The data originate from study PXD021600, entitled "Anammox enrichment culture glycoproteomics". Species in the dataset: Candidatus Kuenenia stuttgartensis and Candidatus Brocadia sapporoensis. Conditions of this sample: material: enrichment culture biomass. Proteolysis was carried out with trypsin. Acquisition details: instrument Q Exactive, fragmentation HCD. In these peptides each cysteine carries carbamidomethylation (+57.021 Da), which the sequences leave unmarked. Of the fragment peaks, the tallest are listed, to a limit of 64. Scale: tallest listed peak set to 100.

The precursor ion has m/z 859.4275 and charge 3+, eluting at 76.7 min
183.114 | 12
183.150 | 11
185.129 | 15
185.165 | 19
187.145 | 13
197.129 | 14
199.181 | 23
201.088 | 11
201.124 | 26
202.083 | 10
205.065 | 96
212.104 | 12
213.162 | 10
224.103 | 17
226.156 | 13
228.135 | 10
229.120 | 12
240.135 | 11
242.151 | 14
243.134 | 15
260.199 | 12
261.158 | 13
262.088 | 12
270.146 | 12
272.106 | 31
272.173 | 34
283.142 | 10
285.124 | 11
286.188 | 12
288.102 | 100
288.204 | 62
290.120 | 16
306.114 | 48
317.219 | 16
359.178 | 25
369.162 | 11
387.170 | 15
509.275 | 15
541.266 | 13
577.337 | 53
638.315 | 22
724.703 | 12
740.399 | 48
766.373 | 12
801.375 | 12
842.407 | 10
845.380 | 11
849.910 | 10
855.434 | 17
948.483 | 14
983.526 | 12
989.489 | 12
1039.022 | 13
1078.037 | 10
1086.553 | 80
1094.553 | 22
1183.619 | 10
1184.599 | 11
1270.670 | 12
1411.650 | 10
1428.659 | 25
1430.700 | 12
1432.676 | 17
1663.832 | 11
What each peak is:
260.199 y(2)+
317.219 y(3)+
577.337 y(5)+
740.399 y(6)+
855.434 y(7)+
983.526 y(8)+
1270.670 y(11)+
1663.832 y(14)+
989.489 y(17)++
1086.553 y(19)++
205.065 b(2)+
306.114 b(3)+
1078.037 y(19)-NH3++
288.102 b(3)-H2O+
387.170 b(4)-H2O+
183.114 internal-TV-H2O
197.129 internal-VP
201.124 internal-TV
202.083 internal-SN
228.135 internal-NL
243.134 internal-LE
509.275 internal-PPSNL
541.266 internal-PSNLE
638.315 internal-PPSNLE
Putative peptide: M(+15.99)GTVPPSNLEYTSSLKDYPYGIK [99%]
PTMs: oxidation on M1
Chemical formula: C116H178N26O38S
Theoretical neutral mass: 2575.2516 Da
Precursor error: +3.5 ppm
Explained intensity: 52%
Source protein: Putative hydroxylamine oxidoreductase hao (hao_2, A0A2C9CG41)
Position in protein: 332-354
Species: Kuenenia stuttgartiensis
Observed mass: 2575.261 Da
Residues whose order the peaks leave open: M1-G2, S7-L9, E10-T12, S13-L15, P19-Y20, I22-K23